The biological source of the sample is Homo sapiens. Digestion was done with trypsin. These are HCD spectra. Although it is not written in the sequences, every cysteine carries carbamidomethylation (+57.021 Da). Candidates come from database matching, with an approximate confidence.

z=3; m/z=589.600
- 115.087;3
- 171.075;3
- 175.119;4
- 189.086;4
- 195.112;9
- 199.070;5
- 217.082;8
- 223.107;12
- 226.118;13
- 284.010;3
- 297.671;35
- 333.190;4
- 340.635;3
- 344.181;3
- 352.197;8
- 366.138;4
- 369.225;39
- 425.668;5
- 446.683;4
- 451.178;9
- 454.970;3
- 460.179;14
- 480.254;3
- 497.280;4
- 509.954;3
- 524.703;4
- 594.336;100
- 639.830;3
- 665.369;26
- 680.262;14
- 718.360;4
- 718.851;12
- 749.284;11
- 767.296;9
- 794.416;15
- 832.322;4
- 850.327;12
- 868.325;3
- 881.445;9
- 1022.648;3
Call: (ac)-TPGNGDGGSTSEAPQPPR
Conf.: 90%
Modified residues: acetylation on the N-terminus | Monoisotopic mass: 1765.7867 Da | Matched intensity: 74% | Cleavages seen: 7 of 17 | From protein: Mortality factor 4-like protein 2 (MORF4L2, Q15014) | Position in protein: 82-99 | Taxon: Homo sapiens
Interpreted peaks:
y5	594.34
y3	369.23
y5 2+	297.67
y6	665.37
y7	794.42
b8-H2O	680.26
PQ internal	226.12
b2-H2O	223.11
y8	881.45
b9-H2O	767.30
PP internal	195.11
y3-NH3	352.20
SE internal	217.08
SE-H2O internal	199.07
y4	497.28
y1	175.12
ST internal	189.09
y6 2+	333.19
ST-H2O internal	171.08
y4-NH3	480.25